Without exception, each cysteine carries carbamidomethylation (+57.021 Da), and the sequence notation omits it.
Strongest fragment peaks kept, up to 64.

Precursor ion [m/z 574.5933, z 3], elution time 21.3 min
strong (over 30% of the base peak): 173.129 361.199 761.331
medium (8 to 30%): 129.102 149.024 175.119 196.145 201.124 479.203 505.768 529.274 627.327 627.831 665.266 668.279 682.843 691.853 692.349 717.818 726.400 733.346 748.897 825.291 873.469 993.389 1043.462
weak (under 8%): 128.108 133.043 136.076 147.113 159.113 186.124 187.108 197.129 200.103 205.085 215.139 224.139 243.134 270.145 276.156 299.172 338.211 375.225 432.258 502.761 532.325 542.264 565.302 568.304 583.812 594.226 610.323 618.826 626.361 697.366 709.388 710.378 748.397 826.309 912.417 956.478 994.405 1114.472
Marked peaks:
mz,ion
175.119,y1
479.203,y4
594.226,y5
665.266,y6
825.291,y7
993.389,y9
668.279,y12^2
717.818,y13^2
761.331,y14^2
201.124,b2
270.145,b3-18
299.172,b6-17^2
173.129,a2
159.113,int(SV-28)
187.108,int(SV)
133.043,immonium C(cam)
Call: SLSVARDPACADCGSR, near certain
Precursor mass error: -2.3 ppm
Share of listed intensity explained: 51%
Bond coverage: 9 of 15
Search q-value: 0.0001
Observed mass: 1720.758 Da
Residues whose order the peaks leave open: S1-L2, A5-D7, P8-A9, C13-S15

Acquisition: Sample organism: Frankia alni ACN14a. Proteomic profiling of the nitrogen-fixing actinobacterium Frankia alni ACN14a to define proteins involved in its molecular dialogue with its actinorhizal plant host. Proteins were digested with trypsin. The peptides were measured on Q Exactive.